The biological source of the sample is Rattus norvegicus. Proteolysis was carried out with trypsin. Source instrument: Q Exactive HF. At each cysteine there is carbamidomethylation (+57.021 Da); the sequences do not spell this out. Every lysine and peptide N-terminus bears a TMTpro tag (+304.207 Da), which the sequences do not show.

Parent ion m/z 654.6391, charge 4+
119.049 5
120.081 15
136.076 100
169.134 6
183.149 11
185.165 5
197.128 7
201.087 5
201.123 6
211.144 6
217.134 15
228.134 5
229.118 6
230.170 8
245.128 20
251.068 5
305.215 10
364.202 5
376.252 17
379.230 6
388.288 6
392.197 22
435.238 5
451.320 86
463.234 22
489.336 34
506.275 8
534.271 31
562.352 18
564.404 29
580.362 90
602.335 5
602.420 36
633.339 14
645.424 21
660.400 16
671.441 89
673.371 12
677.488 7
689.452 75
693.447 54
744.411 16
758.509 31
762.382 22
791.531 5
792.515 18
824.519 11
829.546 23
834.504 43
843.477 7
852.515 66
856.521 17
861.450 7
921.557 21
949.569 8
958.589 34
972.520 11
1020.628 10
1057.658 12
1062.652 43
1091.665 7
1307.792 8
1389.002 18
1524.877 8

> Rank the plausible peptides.
ALLSYPLPFFAAVEVLEK
Probability: 99%
Other contenders: nothing close

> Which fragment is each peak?
451.320 = y1, 580.362 = y2, 693.447 = y3, 792.515 = y4, 921.557 = y5, 1020.628 = y6, 1091.665 = y7, 376.252 = b1, 489.336 = b2, 602.420 = b3, 689.452 = b4, 852.515 = b5, 949.569 = b6, 1062.652 = b7, 1524.877 = b11, 562.352 = y2-H2O, 671.441 = b4-H2O, 834.504 = b5-H2O, 824.519 = a5, 183.149 = PL-CO internal, 201.123 = LS internal, 211.144 = PL internal, 217.134 = PF-CO internal, 229.118 = VE internal, 245.128 = PF internal, 392.197 = PFF internal, 463.234 = PFFA internal, 534.271 = PFFAA internal, 602.335 = PLPFF internal, 633.339 = PFFAAV internal, 673.371 = PLPFFA internal, 120.081 = imm F, 136.076 = imm Y, 305.215 = cleaved tag

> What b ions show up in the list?
b1, b2, b3, b4, b5, b6, b7 and b11.

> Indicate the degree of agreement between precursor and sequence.
m/z (calc) = 654.6391; error = +0.1 ppm.

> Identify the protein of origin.
Vesicular inhibitory amino acid transporter (Slc32a1, O35458), residues 390 to 407.

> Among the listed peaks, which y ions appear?
y1, y2, y3, y4, y5, y6 and y7.